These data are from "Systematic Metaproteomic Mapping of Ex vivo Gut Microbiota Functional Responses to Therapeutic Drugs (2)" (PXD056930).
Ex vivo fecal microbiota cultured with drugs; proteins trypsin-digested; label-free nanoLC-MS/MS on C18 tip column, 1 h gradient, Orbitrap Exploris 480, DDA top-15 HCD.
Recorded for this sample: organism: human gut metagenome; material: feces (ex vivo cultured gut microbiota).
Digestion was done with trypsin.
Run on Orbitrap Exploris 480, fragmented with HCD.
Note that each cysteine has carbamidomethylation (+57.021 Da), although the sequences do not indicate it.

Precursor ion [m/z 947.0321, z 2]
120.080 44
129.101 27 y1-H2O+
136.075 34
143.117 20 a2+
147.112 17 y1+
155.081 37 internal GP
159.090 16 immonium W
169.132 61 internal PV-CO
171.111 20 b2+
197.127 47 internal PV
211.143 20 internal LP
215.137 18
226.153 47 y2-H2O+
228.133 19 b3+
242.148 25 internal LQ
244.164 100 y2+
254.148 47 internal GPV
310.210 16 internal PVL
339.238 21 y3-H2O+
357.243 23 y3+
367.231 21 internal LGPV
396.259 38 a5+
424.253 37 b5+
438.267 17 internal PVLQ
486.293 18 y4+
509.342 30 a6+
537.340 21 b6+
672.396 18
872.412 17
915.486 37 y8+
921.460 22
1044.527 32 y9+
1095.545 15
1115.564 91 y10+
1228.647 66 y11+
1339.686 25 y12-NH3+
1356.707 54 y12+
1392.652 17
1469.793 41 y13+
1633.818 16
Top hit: GLGPVLQIAEGWSVELPK
Est. probability: 0.99
Mods: none
Formula: C88H141N21O25
Intensity explained: 84%
Bond coverage: 12 of 17
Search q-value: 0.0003
Stretches of unproven order: G1-L2, P4-V5, G11-V14